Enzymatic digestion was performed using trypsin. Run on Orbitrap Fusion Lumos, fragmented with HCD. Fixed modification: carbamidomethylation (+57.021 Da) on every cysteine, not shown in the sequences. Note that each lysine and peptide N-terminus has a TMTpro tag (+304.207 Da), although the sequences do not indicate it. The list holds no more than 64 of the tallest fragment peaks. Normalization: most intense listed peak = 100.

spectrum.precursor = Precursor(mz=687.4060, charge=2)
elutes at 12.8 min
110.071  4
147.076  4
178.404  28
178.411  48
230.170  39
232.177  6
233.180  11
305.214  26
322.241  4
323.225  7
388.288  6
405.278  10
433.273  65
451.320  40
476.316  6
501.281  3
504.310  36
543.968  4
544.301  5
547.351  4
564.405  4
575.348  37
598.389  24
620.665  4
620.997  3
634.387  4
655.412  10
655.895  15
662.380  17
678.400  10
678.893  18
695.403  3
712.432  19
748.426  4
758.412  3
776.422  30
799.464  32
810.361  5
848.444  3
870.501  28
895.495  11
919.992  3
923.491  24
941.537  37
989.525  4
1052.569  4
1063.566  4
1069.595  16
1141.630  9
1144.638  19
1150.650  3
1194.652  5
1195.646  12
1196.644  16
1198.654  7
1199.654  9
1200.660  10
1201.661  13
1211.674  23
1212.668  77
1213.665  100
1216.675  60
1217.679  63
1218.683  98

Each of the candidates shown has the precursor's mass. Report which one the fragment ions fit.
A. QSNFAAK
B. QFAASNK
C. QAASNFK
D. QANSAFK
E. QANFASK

C. Count the b and y ions that match: 4 for A, 4 for B, 12 for C, 8 for D and 6 for E.

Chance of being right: 0.99
Matched peaks: {"305.214": "tag ion", "405.278": "a1", "433.273": "b1", "451.320": "y1", "476.316": "a2", "504.310": "b2", "547.351": "a3", "575.348": "b3", "598.389": "y2", "634.387": "a4", "662.380": "b4", "678.400": "precursor-H2O++", "678.893": "precursor-NH3++", "695.403": "y3-NH3", "712.432": "y3", "748.426": "a5", "758.412": "b5-H2O", "776.422": "b5", "799.464": "y4", "870.501": "y5", "895.495": "a6", "923.491": "b6", "941.537": "y6"}